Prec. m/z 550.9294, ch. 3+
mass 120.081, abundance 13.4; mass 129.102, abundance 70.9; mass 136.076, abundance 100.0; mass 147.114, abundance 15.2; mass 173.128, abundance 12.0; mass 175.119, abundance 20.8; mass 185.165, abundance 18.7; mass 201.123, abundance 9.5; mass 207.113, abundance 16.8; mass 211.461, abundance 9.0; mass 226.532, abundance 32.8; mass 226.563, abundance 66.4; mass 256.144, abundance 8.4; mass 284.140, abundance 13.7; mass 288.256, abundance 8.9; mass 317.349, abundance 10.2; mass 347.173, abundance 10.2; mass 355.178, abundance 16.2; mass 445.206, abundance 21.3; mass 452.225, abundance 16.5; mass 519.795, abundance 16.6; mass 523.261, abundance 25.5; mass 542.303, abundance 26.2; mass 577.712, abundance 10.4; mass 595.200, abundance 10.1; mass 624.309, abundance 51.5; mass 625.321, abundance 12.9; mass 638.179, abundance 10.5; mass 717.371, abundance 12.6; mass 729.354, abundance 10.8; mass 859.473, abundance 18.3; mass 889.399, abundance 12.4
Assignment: YAKPWAYM[Oxidation]TAYNR
Certainty: 90%
Alternatives: none
Chemical formula: C77H107N19O20S; Share of listed intensity explained: 37%; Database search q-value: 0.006; Stretches of unproven order: Y1-A6, Y7-M8, Y11-N12
Explained peaks: [(136.076, "imm(Y)"), (175.119, "y1"), (207.113, "a2"), (355.178, "int PWA"), (452.225, "y3"), (523.261, "y4"), (624.309, "y5"), (717.371, "b6")]

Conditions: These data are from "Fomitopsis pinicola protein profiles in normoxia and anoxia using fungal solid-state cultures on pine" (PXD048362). The sample analysed here came from Fomitopsis pinicola. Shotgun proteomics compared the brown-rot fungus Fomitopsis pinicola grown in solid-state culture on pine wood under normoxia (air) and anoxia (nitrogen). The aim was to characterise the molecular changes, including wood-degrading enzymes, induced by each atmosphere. The protease here was trypsin. Spectra from Orbitrap Exploris 480.